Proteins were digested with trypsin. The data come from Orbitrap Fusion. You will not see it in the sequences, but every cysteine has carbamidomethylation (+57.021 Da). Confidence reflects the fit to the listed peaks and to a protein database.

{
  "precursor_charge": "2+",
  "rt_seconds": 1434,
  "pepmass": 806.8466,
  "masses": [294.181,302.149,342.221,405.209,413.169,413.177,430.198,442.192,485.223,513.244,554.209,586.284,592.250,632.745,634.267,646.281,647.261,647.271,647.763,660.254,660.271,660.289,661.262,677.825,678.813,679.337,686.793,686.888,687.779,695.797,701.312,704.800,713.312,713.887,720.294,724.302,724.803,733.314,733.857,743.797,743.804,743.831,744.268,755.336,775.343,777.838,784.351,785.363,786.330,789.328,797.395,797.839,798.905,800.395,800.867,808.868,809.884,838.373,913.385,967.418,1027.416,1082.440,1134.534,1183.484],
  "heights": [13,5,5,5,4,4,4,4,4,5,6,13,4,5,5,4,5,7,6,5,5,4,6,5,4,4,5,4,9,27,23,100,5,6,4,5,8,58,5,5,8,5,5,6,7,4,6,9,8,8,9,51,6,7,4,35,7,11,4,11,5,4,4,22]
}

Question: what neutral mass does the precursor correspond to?
1611.679 Da, which is the difference m/z − 1.00728 multiplied by 2.

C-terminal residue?
Lysine, symbol K.

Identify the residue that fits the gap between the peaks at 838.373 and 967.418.
The match is glutamate (E): gap 129.045, residue mass 129.043.

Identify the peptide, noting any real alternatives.
FGPQTDEHDYEFK 99%

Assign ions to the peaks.
294.181 = y2; 302.149 = b3; 405.209 = y3-H2O; 413.177 = b4-NH3; 442.192 = internal PQTD; 513.244 = b5-H2O; 586.284 = y4; 592.250 = y9²⁺; 646.281 = b6; 647.271 = y10-H2O²⁺; 647.763 = y10-NH3²⁺; 660.254 = b11²⁺; 695.797 = y11-H2O²⁺; 701.312 = y5; 704.800 = y11²⁺; 724.302 = y12-H2O²⁺; 724.803 = b12-H2O²⁺; 733.314 = y12²⁺; 797.839 = precursor-H2O²⁺; 838.373 = y6; 967.418 = y7; 1027.416 = b9; 1082.440 = y8; 1183.484 = y9

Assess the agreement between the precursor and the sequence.
Calculated m/z: 806.8494; error: -3.4 ppm.

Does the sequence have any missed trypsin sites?
It has none.

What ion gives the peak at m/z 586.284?
Ion: y4. m/z: 586.284. Corresponds to the last 4 residues (YEFK), charge 1+.